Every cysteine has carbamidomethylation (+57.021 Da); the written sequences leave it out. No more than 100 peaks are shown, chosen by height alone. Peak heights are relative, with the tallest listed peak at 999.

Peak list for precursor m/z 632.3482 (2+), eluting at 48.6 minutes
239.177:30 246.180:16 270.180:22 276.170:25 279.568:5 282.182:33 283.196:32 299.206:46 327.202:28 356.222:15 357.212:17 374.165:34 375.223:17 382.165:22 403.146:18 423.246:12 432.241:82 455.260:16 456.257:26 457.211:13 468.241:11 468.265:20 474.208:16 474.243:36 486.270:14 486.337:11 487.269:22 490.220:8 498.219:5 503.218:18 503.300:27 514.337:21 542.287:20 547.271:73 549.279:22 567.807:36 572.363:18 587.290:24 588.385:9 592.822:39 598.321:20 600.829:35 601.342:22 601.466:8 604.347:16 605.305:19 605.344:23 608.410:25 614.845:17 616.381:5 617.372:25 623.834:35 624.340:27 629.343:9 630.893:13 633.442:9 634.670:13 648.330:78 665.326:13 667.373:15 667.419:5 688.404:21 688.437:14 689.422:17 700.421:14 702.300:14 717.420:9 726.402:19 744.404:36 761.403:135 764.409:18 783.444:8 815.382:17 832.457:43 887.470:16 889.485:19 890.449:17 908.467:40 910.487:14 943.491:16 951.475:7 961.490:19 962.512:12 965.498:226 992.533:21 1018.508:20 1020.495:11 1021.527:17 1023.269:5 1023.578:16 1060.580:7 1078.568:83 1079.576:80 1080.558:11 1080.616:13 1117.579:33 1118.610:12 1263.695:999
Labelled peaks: 1263.695 (precursor), 965.498 (y9), 761.403 (y7), 1078.568 (y10), 432.241 (y4), 1079.576 (y10 13C), 648.330 (y6), 547.271 (y5), 299.206 (b3), 832.457 (b8), 908.467 (y8), 474.243 (y9-H2O(2+)), 623.834 (precursor-NH3(2+)), 282.182 (b3-NH3), 1117.579 (b11), 503.300 (b5), 624.340 (precursor-NH3(2+) 13C), 1018.508 (b10), 889.485 (b9), 403.146 (TN[Deamidated]GE internal), 890.449 (y8-H2O), 357.212 (y3-H2O), 375.223 (y3), 246.180 (y2), 356.222 (b4), 486.270 (b5-NH3), 717.420 (b7), 588.385 (a6), 1060.580 (y10-H2O), 616.381 (b6)
Proposed peptides: {"GKLGFLTN[Deamidated]GEVK": "very strong"}
Elemental formula: C57H94N14O18; Monoisotopic mass: 1262.6871 Da; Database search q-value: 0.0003; Protein: Hypothetical lipoprotein (Fjoh_2621, A5FGL7); Position in protein: 183-194; Protein's organism: Flavobacterium johnsoniae; Measured neutral mass: 1262.682 Da; Order not fixed by the main ion series: G1-K2

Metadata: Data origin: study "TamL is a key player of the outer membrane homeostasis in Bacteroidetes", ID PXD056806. Sample: Flavobacterium johnsoniae. Recorded for this sample: medium: CYE medium. The peptides come from proteins digested with trypsin. These spectra were measured on timsTOF Pro.